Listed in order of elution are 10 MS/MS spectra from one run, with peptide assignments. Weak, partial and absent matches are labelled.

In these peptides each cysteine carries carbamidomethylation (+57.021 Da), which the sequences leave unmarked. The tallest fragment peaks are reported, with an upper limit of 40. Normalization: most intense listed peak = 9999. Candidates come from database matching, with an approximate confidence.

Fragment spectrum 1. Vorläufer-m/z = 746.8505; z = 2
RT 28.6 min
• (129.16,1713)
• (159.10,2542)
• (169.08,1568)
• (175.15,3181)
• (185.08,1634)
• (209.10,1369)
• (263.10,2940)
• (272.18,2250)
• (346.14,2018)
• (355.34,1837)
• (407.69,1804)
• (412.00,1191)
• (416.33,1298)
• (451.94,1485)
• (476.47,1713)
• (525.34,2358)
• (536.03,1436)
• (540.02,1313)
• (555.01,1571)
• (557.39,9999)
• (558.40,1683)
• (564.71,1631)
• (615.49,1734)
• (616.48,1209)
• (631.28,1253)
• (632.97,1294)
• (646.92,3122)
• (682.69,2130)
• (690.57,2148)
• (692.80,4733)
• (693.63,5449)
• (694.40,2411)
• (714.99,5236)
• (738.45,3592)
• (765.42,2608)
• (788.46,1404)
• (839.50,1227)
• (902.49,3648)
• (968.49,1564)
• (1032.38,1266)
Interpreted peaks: 175.15 (y1 +R); 272.18 (y2 +P); 557.39 (y5 +PGM); 694.40 (y6 +H); 765.42 (y7 +A); 902.49 (y8 +H); 451.94 (y8^2); 525.34 (y9^2 +M(+15.99)); 646.92 (y11^2 +GW); 690.57 (y12^2 +S); 416.33 (a4); 159.10 (imm. W); 558.40 (y5 isotope)
Suggested sequence: LSGWM(+15.99)HAHPGMPR [confident]
Calculated monoisotopic mass: 1491.6864 Da; Matched intensity: 41%; Order not shown by the fragments: G3-W4, P9-M11

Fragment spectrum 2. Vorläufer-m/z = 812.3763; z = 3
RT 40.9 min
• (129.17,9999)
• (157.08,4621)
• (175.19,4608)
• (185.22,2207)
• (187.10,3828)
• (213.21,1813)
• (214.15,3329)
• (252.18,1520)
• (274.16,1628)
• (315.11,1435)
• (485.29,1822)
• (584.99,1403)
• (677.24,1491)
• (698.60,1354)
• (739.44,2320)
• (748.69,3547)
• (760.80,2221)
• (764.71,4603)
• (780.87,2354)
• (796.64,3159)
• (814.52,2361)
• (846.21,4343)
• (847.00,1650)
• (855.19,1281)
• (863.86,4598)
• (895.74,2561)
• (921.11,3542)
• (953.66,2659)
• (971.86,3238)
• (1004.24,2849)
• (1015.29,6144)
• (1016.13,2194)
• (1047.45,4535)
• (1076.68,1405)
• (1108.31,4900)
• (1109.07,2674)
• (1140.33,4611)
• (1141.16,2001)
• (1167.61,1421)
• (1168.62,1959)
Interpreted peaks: 175.19 (y1 +R); 252.18 (y4^2 +RGD); 796.64 (y13^2); 846.21 (y14^2 +V); 895.74 (y15^2 +V); 1047.45 (y18^2 +STD); 698.60 (y18^3); 1140.33 (y20^2 +GE); 760.80 (y20^3); 157.08 (b2 +GV); 214.15 (b3 +G); 485.29 (y4-18); 129.17 (a2); 315.11 (a4)
Suggested sequence: GVGESTDVVSKEM(+15.99)YTFADRGDR [probable]
Calculated monoisotopic mass: 2434.1071 Da; Matched intensity: 42%; Order not shown by the fragments: G1-V2, S5-D7, S10-D18, R19-D21

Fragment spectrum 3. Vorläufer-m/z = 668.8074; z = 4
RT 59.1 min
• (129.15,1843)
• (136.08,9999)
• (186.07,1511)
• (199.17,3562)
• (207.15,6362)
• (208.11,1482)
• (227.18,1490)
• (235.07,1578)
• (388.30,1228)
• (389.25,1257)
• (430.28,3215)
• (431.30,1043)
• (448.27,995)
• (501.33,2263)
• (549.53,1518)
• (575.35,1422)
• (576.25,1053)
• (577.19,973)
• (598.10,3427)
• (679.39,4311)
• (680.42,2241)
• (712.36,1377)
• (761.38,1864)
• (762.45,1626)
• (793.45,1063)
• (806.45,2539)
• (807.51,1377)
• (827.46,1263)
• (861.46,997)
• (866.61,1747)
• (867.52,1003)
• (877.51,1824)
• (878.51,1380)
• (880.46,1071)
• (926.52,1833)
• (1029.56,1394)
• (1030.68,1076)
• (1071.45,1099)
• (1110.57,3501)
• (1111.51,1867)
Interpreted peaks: 389.25 (y3 +LEK); 575.35 (y5 +AD); 712.36 (y6 +H); 827.46 (y7 +D); 926.52 (y8 +V); 235.07 (b2 +AY); 129.15 (y1-18); 207.15 (a2); 136.08 (imm. Y)
Suggested sequence: AYDAQTMHQMGAVNEVVDHADLEK [probable]
Calculated monoisotopic mass: 2671.2007 Da; Matched intensity: 33%; Order not shown by the fragments: A1-Y2, D3-V16, A20-D21, L22-K24

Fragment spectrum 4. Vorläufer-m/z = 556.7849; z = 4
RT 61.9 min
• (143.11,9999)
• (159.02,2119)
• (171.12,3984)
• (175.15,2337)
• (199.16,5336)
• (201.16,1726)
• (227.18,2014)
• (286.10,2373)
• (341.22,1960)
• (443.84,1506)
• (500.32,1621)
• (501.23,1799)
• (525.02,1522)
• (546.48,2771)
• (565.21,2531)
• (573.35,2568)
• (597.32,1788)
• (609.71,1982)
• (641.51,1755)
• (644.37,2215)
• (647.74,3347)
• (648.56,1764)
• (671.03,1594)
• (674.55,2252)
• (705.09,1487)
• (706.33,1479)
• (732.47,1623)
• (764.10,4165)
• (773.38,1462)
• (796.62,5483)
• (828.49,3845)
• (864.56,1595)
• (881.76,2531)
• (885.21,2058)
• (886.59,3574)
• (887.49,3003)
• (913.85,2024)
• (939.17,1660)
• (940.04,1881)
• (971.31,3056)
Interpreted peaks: 175.15 (y1 +R); 573.35 (y5); 644.37 (y6 +A); 597.32 (y10^2); 671.03 (y11^2 +F); 764.10 (y13^2 +DA); 828.49 (y14^2 +E); 885.21 (y15^2 +I); 913.85 (y16^2 +G); 971.31 (y17^2 +D); 647.74 (y17^3); 171.12 (b2 +IG); 143.11 (a2)
Suggested sequence: IGLDGIEDAFHKM(+15.99)HAGEVLR [confident]
Calculated monoisotopic mass: 2223.1106 Da; Matched intensity: 41%; Order not shown by the fragments: I1-G2, D8-A9, H11-H14, G16-L19

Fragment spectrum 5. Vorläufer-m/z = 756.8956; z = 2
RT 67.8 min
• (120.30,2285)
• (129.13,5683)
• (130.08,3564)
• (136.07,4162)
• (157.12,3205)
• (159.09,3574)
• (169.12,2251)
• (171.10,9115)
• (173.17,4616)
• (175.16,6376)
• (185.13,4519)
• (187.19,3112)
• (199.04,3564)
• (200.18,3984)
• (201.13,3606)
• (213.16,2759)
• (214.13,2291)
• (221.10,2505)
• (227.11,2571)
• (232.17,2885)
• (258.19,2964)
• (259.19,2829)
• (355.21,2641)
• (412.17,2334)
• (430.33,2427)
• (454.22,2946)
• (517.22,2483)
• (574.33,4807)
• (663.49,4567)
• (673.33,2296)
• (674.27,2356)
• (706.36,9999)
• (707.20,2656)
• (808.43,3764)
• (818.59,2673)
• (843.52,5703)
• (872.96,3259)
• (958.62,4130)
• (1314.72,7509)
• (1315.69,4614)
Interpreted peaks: 175.16 (y1 +R); 574.33 (y6); 673.33 (y7 +V); 843.52 (y9 +GL); 958.62 (y10 +D); 1314.72 (y13 +PCV); 706.36 (y14^2 +P); 199.04 (b2 +TP); 157.12 (y1-18); 171.10 (a2); 1315.69 (y13 isotope)
Suggested sequence: TPPCVDGLVAAGISR [confident]
Calculated monoisotopic mass: 1511.7766 Da; Matched intensity: 40%; Order not shown by the fragments: P3-V5, G7-L8, A10-S14

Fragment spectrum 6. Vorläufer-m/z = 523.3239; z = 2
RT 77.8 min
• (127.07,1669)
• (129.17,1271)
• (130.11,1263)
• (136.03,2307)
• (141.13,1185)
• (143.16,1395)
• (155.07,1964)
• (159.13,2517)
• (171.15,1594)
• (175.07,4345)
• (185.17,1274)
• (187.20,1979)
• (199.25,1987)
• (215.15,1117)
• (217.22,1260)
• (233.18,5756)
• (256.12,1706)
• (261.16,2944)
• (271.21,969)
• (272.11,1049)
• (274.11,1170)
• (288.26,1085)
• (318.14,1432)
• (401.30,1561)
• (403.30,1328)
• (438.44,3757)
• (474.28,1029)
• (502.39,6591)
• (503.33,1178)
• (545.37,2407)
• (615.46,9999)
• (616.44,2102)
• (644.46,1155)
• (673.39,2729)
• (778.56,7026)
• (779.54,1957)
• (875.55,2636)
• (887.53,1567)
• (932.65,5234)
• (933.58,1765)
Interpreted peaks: 175.07 (y1 +R); 288.26 (y2 +L); 401.30 (y3 +L); 502.39 (y4 +T); 615.46 (y5 +L); 778.56 (y6 +Y); 875.55 (y7 +P); 438.44 (y7^2); 932.65 (y8 +G); 171.15 (b2 +IG); 271.21 (y2-17); 143.16 (a2); 403.30 (a4); 136.03 (imm. Y); 503.33 (y4 isotope); 616.44 (y5 isotope); 779.54 (y6 isotope); 933.58 (y8 isotope)
Suggested sequence: IGPYLTLLR [confident]
Calculated monoisotopic mass: 1044.6332 Da; Matched intensity: 58%; Order not shown by the fragments: none

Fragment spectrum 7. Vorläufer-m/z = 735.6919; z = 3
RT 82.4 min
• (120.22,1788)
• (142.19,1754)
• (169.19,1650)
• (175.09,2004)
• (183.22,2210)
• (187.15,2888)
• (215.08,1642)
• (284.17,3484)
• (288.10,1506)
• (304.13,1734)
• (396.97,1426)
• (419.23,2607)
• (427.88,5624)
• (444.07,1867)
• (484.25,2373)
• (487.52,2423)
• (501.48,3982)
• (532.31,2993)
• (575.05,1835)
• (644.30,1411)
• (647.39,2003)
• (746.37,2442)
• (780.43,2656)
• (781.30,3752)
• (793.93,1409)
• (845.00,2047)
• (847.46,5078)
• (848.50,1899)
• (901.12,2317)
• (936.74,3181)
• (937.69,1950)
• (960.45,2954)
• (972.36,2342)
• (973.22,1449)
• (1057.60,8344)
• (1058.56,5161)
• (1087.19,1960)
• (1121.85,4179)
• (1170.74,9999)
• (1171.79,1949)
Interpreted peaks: 175.09 (y1 +R); 304.13 (y2 +E); 532.31 (y4 +VE); 647.39 (y5 +D); 746.37 (y6 +V); 847.46 (y7 +T); 960.45 (y8 +L); 1057.60 (y9 +P); 427.88 (b7^2); 501.48 (b8^2 +F); 575.05 (b9^2 +F); 487.52 (b12^3 +PLT); 120.22 (imm. F); 848.50 (y7 isotope); 1058.56 (y9 isotope)
Suggested sequence: NPKDHFDFFPLTVDVEER [confident]
Calculated monoisotopic mass: 2204.0538 Da; Matched intensity: 44%; Order not shown by the fragments: N1-D7, V15-E16

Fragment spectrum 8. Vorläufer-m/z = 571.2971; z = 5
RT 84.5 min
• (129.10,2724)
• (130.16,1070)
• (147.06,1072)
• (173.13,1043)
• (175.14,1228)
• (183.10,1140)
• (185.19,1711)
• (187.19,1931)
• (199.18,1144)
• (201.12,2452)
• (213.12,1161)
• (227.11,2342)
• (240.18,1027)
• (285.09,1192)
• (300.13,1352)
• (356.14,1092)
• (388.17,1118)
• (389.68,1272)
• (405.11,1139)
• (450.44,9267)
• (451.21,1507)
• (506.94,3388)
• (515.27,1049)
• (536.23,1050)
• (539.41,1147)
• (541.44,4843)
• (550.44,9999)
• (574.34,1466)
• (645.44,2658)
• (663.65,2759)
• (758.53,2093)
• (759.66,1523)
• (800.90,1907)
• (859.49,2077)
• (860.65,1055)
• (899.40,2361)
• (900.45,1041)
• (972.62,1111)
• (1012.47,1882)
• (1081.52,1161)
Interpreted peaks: 147.06 (y1 +K); 550.44 (y10^2); 356.14 (b4); 1081.52 (y10-18); 183.10 (b2-17); 240.18 (b3-17); 129.10 (y1-18 or b3^2)
Suggested sequence: AQGVTTEFNTLFETITAISEQVDPIK [possible]

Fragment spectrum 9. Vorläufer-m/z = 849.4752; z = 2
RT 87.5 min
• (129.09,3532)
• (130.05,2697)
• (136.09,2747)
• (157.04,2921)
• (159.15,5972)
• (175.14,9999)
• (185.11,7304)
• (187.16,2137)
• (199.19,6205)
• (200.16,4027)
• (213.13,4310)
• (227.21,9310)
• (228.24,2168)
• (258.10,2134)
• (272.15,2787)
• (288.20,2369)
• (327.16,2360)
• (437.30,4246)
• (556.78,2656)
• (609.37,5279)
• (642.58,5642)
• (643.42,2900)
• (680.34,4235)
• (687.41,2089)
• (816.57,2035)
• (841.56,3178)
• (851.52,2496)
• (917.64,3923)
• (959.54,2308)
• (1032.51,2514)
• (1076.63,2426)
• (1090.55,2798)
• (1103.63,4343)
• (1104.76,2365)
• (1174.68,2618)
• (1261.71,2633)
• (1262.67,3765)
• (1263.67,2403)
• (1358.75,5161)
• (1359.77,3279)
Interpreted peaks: 175.14 (y1 +R); 687.41 (y6); 816.57 (y7 +E); 917.64 (y8 +T); 1032.51 (y9 +D); 1103.63 (y10 +A); 1174.68 (y11 +A); 1261.71 (y12 +S); 1358.75 (y13 +P); 680.34 (y13^2); 227.21 (b2 +LL); 437.30 (b4 +LP); 199.19 (a2); 1104.76 (y10 isotope); 1359.77 (y13 isotope)
Suggested sequence: LLLPSAADTESALLQR [confident]
Calculated monoisotopic mass: 1696.9359 Da; Matched intensity: 44%; Order not shown by the fragments: S11-Q15

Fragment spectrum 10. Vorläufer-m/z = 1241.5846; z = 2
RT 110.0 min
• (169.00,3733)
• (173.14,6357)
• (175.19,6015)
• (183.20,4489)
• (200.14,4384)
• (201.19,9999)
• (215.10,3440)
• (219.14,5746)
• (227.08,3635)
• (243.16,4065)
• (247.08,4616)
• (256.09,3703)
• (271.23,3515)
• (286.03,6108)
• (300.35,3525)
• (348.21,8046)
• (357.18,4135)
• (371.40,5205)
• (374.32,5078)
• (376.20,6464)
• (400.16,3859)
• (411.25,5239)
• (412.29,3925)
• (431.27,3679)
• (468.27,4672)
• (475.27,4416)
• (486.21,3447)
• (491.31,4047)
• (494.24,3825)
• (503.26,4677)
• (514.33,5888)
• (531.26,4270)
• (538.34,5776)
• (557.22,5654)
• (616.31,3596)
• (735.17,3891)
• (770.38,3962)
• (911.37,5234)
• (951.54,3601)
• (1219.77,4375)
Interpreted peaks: 374.32 (y4); 503.26 (y5 +E); 616.31 (y6 +I); 911.37 (y9 +TGH); 201.19 (b2 +TV); 348.21 (b3 +F); 183.20 (b2-18); 173.14 (a2)
Suggested sequence: TVFVEVDEDTSAYDTGHIEGAVK [probable]
Calculated monoisotopic mass: 2481.1547 Da; Matched intensity: 25%; Order not shown by the fragments: T1-V2, V4-D14, T15-H17, G20-K23

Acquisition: The sample material stems from Mycolicibacterium smegmatis. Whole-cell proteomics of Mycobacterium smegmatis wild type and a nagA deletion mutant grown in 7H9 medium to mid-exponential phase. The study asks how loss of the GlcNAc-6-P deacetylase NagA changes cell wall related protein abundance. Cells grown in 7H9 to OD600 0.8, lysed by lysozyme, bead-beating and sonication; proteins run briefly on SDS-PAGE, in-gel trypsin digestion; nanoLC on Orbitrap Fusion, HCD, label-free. Sample conditions: material: whole cells; medium: Middlebrook 7H9; time: mid-exponential phase (OD600 0.8); genotype: wild type. The sample was digested using trypsin. Acquisition instrument: Orbitrap Fusion. Fragments were measured at unit resolution, so match them within 0.5 m/z.